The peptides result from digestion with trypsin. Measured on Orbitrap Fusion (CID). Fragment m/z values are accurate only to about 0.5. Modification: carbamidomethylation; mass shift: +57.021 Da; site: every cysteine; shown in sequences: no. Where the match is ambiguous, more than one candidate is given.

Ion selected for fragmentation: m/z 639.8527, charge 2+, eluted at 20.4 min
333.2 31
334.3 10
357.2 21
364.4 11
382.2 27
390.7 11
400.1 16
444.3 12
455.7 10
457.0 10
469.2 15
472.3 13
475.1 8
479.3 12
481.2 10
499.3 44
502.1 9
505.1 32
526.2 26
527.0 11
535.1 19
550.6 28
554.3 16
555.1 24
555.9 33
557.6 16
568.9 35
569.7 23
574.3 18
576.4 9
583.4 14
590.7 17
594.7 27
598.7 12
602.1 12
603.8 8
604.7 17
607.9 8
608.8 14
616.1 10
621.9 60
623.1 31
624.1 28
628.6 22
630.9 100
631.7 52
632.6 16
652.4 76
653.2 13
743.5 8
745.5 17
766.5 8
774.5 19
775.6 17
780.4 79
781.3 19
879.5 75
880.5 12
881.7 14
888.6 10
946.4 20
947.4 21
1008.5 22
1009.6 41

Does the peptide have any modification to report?
The answer is no.

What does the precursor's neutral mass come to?
1277.691 Da; that is (m/z − 1.00728) times 2.

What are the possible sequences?
AAKEVKFGDSAR
Confidence in the match: 99%
Lower-ranked matches: none close

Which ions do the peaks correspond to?
333.2 [y3] | 382.2 [b4-H2O] | 390.7 [y7++] | 400.1 [b4] | 481.2 [b5-H2O] | 499.3 [b5] | 505.1 [y5 or y9++] | 568.9 [y10++] | 630.9 [p-H2O++] | 652.4 [y6] | 653.2 [y6 iso1] | 774.5 [b7] | 780.4 [y7] | 781.3 [y7 iso1] | 879.5 [y8] | 880.5 [y8 iso1] | 1008.5 [y9]

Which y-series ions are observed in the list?
y3, y6, y7, y8, y9 and y10.

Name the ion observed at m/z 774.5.
What appears at m/z 774.5 is b7, namely the first 7 residues (AAKEVKF), charge 1+.